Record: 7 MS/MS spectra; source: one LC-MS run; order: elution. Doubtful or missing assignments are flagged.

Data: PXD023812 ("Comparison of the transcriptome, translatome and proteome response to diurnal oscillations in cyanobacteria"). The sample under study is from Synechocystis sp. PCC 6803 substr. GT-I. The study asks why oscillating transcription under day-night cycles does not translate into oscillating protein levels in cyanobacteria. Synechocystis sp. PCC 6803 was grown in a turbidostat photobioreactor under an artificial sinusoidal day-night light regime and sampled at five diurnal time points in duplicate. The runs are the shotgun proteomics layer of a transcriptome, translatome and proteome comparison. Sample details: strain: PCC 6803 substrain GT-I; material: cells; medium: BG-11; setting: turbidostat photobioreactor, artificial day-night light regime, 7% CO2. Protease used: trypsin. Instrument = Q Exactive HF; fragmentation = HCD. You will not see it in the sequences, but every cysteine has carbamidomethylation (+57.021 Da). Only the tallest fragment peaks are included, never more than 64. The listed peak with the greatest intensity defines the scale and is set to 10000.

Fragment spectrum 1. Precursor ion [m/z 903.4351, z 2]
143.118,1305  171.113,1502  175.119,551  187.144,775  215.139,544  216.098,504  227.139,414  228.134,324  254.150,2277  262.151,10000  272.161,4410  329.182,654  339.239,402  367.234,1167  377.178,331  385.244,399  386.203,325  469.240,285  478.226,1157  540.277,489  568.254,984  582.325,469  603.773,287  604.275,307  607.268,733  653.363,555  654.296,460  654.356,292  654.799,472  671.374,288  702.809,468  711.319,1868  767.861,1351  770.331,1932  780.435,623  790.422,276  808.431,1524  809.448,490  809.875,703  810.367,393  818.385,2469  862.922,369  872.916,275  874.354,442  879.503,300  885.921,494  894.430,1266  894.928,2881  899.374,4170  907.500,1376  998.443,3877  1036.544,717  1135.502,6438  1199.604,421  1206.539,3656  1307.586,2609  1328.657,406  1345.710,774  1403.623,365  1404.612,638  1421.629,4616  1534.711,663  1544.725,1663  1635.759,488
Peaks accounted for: 175.119 [y1], 262.151 [y2], 377.178 [y3], 478.226 [y4], 607.268 [y5], 770.331 [y6], 899.374 [y7], 998.443 [y8], 1135.502 [y9], 568.254 [y9^2], 1206.539 [y10], 603.773 [y10^2], 1307.586 [y11], 654.296 [y11^2], 1421.629 [y12], 711.319 [y12^2], 1534.711 [y13], 767.861 [y13^2], 1635.759 [y14], 818.385 [y14^2], 171.113 [b2], 272.161 [b3], 385.244 [b4], 671.374 [b7], 808.431 [b8], 907.500 [b9], 1036.544 [b10], 1199.604 [b11], 1328.657 [b12], 1544.725 [b14], 1403.623 [y12-H2O], 1404.612 [y12-NH3], 702.809 [y12-NH3^2], 809.875 [y14-NH3^2], 254.150 [b3-H2O], 367.234 [b4-H2O], 582.325 [b6-H2O], 653.363 [b7-H2O], 790.422 [b8-H2O], 143.118 [a2], 780.435 [a8], 879.503 [a9], 894.430 [prec-H2O^2], 894.928 [prec-NH3^2], 187.144 [int(IT-CO)], 215.139 [int(IT)], 216.098 [int(NT)], 228.134 [int(IN)], 329.182 [int(TIN)], 604.275 [y10^2 M+1], 654.799 [y11^2 M+1]
Interpretation: GITINTAHVEYETDSR
Match probability: 0.99
Precursor error: -1.9 ppm
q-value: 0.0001
Protein match: Elongation factor Tu (tuf, P74227)
Protein's organism: Synechocystis sp.
Stretches of unproven order: G1-I2

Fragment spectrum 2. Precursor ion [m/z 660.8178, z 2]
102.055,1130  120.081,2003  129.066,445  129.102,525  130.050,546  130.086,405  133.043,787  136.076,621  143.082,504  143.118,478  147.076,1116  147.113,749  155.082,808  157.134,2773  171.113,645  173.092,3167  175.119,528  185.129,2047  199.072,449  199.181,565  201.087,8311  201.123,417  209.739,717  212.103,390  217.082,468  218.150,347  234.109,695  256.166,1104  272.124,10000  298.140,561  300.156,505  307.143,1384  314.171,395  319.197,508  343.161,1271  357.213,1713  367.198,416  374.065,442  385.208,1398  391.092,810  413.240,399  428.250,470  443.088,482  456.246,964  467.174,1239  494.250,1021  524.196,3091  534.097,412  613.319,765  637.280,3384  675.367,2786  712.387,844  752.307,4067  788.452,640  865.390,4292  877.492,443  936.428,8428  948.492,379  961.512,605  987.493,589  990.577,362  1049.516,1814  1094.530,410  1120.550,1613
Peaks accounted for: 147.113 [y1], 307.143 [y2], 467.174 [y3], 524.196 [y4], 637.280 [y5], 752.307 [y6], 865.390 [y7], 936.428 [y8], 1049.516 [y9], 1120.550 [y10], 201.087 [b2], 272.124 [b3], 385.208 [b4], 456.246 [b5], 129.102 [y1-H2O], 130.086 [y1-NH3], 367.198 [b4-H2O], 173.092 [a2], 357.213 [a4], 428.250 [a5], 143.118 [int(LG-CO)], 157.134 [int(AI-CO)], 171.113 [int(LG)], 185.129 [int(AI)], 256.166 [int(AIA)], 300.156 [int(ALD)], 314.171 [int(EAI)], 413.240 [int(IALD)], 102.055 [imm E], 133.043 [imm C(cam)]
Interpretation: AEAIALDLGCCK
Match probability: 0.99
Precursor error: -0.2 ppm
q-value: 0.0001
Protein match: Slr1340 protein (slr1340, P74076)
Protein's organism: Synechocystis sp.
Stretches of unproven order: A1-E2

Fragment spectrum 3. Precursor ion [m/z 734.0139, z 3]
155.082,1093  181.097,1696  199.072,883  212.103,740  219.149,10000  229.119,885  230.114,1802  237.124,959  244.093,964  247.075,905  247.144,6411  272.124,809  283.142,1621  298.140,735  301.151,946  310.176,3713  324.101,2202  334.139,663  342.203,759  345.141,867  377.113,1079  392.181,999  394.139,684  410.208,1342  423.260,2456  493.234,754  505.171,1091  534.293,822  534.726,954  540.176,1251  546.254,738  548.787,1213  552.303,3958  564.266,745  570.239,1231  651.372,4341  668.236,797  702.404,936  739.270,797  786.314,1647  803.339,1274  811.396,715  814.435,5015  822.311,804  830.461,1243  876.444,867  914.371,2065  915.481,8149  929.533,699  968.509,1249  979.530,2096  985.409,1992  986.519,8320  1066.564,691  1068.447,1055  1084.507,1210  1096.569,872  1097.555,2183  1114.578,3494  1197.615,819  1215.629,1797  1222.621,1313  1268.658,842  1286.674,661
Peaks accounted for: 310.176 [y2], 423.260 [y3], 552.303 [y4], 651.372 [y5], 814.435 [y6], 915.481 [y7], 986.519 [y8], 1114.578 [y9], 1215.629 [y10], 1286.674 [y11], 247.144 [b2], 410.208 [b3], 570.239 [b4], 786.314 [b6], 914.371 [b7], 985.409 [b8], 534.293 [y4-H2O], 968.509 [y8-H2O], 1096.569 [y9-H2O], 1097.555 [y9-NH3], 548.787 [y9-H2O^2], 1197.615 [y10-H2O], 1268.658 [y11-H2O], 1068.447 [b9-H2O], 219.149 [a2], 212.103 [int(TQ-H2O)], 229.119 [int(VE)], 230.114 [int(TQ)], 244.093 [int(DQ)], 283.142 [int(QAT-H2O)], 301.151 [int(QAT)], 324.101 [int(YC)], 342.203 [int(VEL)], 345.141 [int(TDQ)], 377.113 [int(CTD)], 392.181 [int(YVE)], 505.171 [int(CTDQ)], 540.176 [int(YCTD)]
Interpretation: VFYCTDQATQATYVELYK
Match probability: 0.99
Precursor error: +0.2 ppm
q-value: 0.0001
Protein match: Heat shock protein (htpG, P74702)
Protein's organism: Synechocystis sp.
Stretches of unproven order: V1-F2, T5-D6, Y17-K18

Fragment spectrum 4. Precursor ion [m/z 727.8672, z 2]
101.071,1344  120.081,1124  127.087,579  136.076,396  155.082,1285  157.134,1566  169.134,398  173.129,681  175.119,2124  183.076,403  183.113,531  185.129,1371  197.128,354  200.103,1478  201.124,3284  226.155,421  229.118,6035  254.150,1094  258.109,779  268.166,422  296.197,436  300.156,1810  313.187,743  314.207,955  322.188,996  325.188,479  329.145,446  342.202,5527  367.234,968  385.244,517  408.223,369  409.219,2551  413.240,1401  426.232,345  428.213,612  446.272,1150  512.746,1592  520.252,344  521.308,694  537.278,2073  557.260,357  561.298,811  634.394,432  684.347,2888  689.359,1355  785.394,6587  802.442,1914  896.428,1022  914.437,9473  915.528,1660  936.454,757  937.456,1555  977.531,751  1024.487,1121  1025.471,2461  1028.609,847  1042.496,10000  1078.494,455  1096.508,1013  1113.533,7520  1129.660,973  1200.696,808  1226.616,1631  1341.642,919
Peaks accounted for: 175.119 [y1], 322.188 [y2], 409.219 [y3], 537.278 [y4], 684.347 [y5], 785.394 [y6], 914.437 [y7], 1042.496 [y8], 1113.533 [y9], 1226.616 [y10], 1341.642 [y11], 229.118 [b2], 342.202 [b3], 413.240 [b4], 520.252 [y4-NH3], 896.428 [y7-H2O], 1024.487 [y8-H2O], 1025.471 [y8-NH3], 512.746 [y8-H2O^2], 1096.508 [y9-NH3], 201.124 [a2], 314.207 [a3], 385.244 [a4], 157.134 [int(LA-CO)], 185.129 [int(LA)], 200.103 [int(AQ)], 258.109 [int(QE)], 300.156 [int(DLA)], 313.187 [int(LAQ)], 329.145 [int(AQE)], 428.213 [int(DLAQ)], 101.071 [imm Q], 120.081 [imm F]
Interpretation: LDLAQETFQSFR
Match probability: 0.99
Precursor error: -0.2 ppm
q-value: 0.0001
Protein match: Probable succinate-semialdehyde dehydrogenase [NADP(+)] (gabD, Q55585)
Protein's organism: Synechocystis sp.
Stretches of unproven order: none

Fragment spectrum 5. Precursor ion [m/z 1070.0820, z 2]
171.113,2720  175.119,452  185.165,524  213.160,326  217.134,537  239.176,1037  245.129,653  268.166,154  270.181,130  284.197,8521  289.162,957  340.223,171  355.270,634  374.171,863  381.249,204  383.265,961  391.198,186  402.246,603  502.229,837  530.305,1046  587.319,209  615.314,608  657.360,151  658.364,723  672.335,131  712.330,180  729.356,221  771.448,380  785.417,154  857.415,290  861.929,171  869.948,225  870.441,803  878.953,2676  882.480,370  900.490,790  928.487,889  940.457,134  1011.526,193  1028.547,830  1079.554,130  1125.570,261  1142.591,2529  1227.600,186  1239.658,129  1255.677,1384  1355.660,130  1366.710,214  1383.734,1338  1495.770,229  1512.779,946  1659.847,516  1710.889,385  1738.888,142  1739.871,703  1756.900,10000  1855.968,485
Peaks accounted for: 175.119 [y1], 1756.900 [y15], 878.953 [y15^2], 1855.968 [y16], 928.487 [y16^2], 171.113 [b2], 284.197 [b3], 383.265 [b4], 771.448 [b7], 245.129 [y2-NH3], 712.330 [y6-H2O], 1011.526 [y9-H2O], 1738.888 [y15-H2O], 1739.871 [y15-NH3], 869.948 [y15-H2O^2], 870.441 [y15-NH3^2], 657.360 [b6-NH3], 355.270 [a4], 185.165 [int(IV-CO)], 213.160 [int(IV)], 270.181 [int(GIV)], 391.198 [int(VYQ)]
Interpretation: LGIVYQPIEPVSLYASFSR
Match probability: 0.75

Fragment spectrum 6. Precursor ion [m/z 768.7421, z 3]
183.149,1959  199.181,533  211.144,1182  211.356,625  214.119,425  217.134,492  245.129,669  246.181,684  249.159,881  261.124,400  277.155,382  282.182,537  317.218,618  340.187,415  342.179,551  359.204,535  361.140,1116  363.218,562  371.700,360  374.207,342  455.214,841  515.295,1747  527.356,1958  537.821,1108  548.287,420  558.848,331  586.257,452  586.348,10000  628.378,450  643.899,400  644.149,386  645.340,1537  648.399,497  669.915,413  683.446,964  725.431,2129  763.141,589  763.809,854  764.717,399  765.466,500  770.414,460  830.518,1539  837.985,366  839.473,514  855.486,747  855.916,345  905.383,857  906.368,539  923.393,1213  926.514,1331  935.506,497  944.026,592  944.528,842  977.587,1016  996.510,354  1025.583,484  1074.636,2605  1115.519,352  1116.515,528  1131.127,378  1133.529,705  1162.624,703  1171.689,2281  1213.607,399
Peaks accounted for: 246.181 [y2], 317.218 [y3], 527.356 [y5], 683.446 [y7], 830.518 [y8], 977.587 [y9], 1074.636 [y10], 537.821 [y10^2], 1171.689 [y11], 586.348 [y11^2], 277.155 [b2], 923.393 [b9], 1133.529 [b11], 905.383 [b9-H2O], 906.368 [b9-NH3], 1115.519 [b11-H2O], 249.159 [a2], 183.149 [int(PL-CO)], 211.144 [int(PL)], 217.134 [int(PF-CO)], 245.129 [int(PF)], 282.182 [int(PIA)], 340.187 [int(EPL)], 342.179 [int(PPF)], 548.287 [int(PFFGV)], 645.340 [int(PPFFGV)]
Interpretation: YLAGMGNSEPLPPFFGVPIAVK
Match probability: 0.90
Precursor error: +0.9 ppm
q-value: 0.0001
Protein match: Putative amidase (sll0828, Q55424)
Protein's organism: Synechocystis sp.
Stretches of unproven order: Y1-L2, A3-E9, P10-L11, G16-V17, P18-I19, V21-K22
Probably mixed in: ILPIEDMPYLPDGRPIDIALNPLGVPSR/4 at m/z 768.67, with 359.204 [y3], 515.295 [y5], 628.378 [y6], 725.431 [y7], 839.473 [y8]

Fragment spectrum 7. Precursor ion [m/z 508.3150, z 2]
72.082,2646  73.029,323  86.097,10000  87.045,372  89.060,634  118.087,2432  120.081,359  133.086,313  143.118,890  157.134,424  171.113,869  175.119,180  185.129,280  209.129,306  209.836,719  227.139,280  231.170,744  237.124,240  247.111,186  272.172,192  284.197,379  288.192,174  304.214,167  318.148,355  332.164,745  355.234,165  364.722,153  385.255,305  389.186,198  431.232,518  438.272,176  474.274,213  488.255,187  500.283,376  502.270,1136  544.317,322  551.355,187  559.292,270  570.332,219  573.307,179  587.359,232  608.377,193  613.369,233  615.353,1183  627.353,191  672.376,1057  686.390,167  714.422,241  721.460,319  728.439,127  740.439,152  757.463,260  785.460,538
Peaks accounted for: 118.087 [y1], 231.170 [y2], 288.192 [y3], 185.129 [b2], 332.164 [b3], 431.232 [b4], 502.270 [b5], 615.353 [b6], 728.439 [b7], 785.460 [b8], 438.272 [b5-CH4SO], 551.355 [b6-CH4SO], 721.460 [b8-CH4SO], 157.134 [a2], 474.274 [a5], 587.359 [a6], 757.463 [a8], 143.118 [int(VA-CO)], 171.113 [int(VA)], 247.111 [int(M(+15.99)V)], 284.197 [int(VAL)], 318.148 [int(M(+15.99)VA)], 355.234 [int(ALLG)], 72.082 [imm V], 86.097 [imm L/I]
Interpretation: ALM(+15.99)VALLGLV
Match probability: 0.99
Precursor error: +0.7 ppm
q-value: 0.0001
Protein match: Ornithine carbamoyltransferase (argF, Q55497)
Protein's organism: Synechocystis sp.
Stretches of unproven order: A1-L2